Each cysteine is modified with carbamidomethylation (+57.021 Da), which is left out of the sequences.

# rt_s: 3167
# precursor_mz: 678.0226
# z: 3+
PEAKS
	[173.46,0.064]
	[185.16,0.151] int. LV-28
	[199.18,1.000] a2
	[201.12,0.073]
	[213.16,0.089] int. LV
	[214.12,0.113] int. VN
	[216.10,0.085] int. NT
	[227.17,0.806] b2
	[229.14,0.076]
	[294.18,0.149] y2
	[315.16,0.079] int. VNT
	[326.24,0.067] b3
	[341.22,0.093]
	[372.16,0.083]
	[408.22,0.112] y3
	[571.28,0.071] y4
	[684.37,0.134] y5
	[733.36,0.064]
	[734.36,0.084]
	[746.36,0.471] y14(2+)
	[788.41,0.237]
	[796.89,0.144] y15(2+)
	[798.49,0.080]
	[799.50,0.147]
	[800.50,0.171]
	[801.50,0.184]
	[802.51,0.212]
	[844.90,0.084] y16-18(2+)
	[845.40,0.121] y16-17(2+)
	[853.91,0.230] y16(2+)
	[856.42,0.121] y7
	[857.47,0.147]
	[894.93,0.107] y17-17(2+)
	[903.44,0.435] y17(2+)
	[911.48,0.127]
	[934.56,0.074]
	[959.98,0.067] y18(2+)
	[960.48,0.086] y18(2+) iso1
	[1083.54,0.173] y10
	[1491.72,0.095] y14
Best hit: ILVNTPSSHGGIGDLYNFK [99%]
Mods: none; Theoretical neutral mass: 2031.0425 Da; Cleavages seen: 11 of 18; Observed mass: 2031.046 Da; Order taken from the database: P6-H9, G10-I12, G13-D14, F18-K19

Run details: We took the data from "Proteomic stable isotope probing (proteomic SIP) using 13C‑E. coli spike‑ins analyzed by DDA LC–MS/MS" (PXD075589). Conditions of this sample: organism: mouse gut microbiome with Escherichia coli spike-in; material: feces peptides spiked with E. coli peptides; treatment: 13C-labeled E. coli peptide spike-in; dose: 50 atom% 13C. Enzyme: trypsin. Recorded with HCD fragmentation (instrument: Orbitrap Fusion).